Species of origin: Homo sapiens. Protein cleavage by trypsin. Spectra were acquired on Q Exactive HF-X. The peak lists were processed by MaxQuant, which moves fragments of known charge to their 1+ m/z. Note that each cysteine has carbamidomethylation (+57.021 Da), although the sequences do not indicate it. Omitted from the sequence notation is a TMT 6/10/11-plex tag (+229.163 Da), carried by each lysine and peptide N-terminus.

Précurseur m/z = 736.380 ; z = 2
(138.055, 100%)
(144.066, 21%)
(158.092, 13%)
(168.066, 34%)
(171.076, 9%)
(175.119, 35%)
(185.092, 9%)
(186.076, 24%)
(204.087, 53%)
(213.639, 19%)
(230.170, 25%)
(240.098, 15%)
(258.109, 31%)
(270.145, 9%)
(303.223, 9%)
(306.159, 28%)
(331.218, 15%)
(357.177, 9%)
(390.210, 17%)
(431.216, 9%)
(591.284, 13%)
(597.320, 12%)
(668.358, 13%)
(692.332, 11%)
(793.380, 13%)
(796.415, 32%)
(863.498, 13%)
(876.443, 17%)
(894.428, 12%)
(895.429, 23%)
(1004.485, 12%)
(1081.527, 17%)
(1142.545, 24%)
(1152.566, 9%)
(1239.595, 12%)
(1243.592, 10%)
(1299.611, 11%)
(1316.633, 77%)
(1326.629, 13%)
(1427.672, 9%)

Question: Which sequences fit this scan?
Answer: THEAQIQEMR
ID confidence: near certain
Runners-up: n/a

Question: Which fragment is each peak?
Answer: 175.119 is y1+, 796.415 is b5+, 306.159 is y2+, 230.170 is whole tag, 331.218 is b1+, 668.358 is b4+, 158.092 is y1-NH3+, 597.320 is b3+, 1004.485 is y8+, 303.223 is a1+

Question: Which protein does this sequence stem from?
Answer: Myosin-9 (MYH9, P35579), residues 1182 to 1191.